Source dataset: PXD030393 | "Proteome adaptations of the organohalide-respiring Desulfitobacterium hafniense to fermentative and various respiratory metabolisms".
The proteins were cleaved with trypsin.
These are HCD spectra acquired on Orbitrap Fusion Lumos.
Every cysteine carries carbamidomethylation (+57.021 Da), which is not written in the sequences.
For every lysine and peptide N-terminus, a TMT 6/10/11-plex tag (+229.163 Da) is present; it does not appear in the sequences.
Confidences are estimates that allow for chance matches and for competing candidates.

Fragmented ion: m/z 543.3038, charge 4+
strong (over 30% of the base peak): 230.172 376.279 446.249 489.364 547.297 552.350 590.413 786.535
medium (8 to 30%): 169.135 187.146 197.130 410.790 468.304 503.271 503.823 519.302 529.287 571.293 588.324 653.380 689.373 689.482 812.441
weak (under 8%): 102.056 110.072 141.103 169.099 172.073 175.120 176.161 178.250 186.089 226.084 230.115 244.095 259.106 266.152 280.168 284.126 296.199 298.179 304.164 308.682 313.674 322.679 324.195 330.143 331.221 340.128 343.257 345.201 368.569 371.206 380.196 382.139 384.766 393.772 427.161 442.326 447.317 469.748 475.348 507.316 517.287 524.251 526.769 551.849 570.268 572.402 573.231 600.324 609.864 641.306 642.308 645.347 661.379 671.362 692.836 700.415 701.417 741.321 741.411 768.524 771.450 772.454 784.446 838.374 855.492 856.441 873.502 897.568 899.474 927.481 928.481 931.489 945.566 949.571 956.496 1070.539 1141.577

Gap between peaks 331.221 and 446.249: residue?
Peak-to-peak difference 115.028; matches aspartate (D), residue mass 115.027.

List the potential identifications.
TDTPPASGNANEPVTIK
Estimated confidence: 0.99
Next best: n/a

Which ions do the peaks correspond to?
376.279 = y1, 489.364 = y2, 590.413 = y3, 689.482 = y4, 786.535 = y5, 393.772 = y5²⁺, 331.221 = b1, 446.249 = b2, 547.297 = b3, 741.411 = b5, 812.441 = b6, 899.474 = b7, 956.496 = b8, 1070.539 = b9, 1141.577 = b10, 572.402 = y3-H2O, 768.524 = y5-H2O, 384.766 = y5-H2O²⁺, 897.568 = y6-H2O, 529.287 = b3-H2O, 519.302 = a3, 784.446 = a6, 141.103 = PA-CO internal, 169.099 = PA internal, 169.135 = PV-CO internal, 172.073 = GN internal, 186.089 = NA internal, 197.130 = PV internal, 226.084 = NE-H2O internal, 244.095 = NE internal, 259.106 = SGN internal, 266.152 = PPA internal, 280.168 = PVT-H2O internal, 298.179 = PVT internal, 330.143 = ASGN internal, 524.251 = PPASGN internal, 102.056 = E immonium, 230.172 = intact tag

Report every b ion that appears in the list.
b1, b2, b3, b5, b6, b7, b8, b9 and b10.

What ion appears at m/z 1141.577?
The annotation at m/z 1141.577 is b10, which stands for the first 10 residues (TDTPPASGNA), charge 1+.

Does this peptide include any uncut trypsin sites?
There are none.